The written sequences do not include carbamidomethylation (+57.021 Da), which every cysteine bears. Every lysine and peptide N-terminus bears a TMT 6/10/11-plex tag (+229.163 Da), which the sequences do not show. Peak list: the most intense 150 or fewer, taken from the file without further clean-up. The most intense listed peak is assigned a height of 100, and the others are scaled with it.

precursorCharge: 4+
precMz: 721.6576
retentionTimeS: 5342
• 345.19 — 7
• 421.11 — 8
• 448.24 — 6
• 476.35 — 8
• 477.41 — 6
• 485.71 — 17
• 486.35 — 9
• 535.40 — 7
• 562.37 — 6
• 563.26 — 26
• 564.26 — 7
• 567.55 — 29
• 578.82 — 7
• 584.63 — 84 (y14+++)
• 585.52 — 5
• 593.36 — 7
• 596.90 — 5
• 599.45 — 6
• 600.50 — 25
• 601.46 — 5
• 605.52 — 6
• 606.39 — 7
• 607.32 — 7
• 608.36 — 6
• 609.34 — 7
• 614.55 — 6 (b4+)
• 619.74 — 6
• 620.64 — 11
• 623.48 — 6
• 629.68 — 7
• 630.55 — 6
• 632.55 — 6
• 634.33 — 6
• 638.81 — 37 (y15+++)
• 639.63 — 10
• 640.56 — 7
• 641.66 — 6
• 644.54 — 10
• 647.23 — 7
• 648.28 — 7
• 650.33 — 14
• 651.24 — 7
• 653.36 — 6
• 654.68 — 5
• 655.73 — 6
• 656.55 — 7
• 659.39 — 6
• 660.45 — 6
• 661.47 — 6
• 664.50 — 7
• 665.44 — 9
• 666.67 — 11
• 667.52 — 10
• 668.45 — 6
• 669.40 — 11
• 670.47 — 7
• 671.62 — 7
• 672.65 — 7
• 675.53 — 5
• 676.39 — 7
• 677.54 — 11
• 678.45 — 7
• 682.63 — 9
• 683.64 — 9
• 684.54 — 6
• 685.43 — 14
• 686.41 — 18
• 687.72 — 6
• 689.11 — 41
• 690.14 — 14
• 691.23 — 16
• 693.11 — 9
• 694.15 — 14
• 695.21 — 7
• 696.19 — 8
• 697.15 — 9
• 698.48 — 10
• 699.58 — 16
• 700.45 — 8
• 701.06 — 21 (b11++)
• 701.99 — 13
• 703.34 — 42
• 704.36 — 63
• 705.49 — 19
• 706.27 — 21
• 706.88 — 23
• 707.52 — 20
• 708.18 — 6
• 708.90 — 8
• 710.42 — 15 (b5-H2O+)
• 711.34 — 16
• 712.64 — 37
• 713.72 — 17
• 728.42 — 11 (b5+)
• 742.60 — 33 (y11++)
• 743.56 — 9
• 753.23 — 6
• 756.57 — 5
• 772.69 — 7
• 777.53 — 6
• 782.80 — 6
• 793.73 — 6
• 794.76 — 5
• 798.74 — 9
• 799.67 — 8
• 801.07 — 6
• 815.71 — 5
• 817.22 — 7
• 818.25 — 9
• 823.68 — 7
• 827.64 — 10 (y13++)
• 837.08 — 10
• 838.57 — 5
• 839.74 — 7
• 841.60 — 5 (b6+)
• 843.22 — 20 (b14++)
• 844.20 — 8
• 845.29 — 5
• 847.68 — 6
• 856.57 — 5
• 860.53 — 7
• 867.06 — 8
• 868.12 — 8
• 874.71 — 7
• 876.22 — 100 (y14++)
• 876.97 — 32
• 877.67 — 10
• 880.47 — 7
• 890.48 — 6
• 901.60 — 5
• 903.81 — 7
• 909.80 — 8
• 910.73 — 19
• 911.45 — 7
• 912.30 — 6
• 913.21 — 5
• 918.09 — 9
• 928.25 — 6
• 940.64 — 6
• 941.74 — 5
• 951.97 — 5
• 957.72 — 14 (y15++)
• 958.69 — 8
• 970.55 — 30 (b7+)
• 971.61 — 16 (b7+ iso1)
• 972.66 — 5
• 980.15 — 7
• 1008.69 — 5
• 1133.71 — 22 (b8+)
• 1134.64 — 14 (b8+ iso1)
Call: LVTANLEYPGLANVPVHLDFDK
How sure: 0.90
Monoisotopic mass: 2882.5948 Da | Precursor error: +2.3 ppm | Intensity explained: 25% | Backbone bonds with an ion: 8 of 21 | Precursor neutral mass: 2882.601 Da | Residues whose order the peaks leave open: L1-A4, G10-L11, A12-V14, P15-K22

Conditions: Taxonomy: Synechococcus elongatus PCC 7942 = FACHB-805. Sample conditions: strain: PCC 7942; time: dawn; extract: insoluble pellet fraction. Digest: trypsin. Precursors were fragmented using CID; instrument: Orbitrap Fusion Lumos. Fragment m/z values are accurate only to about 0.5.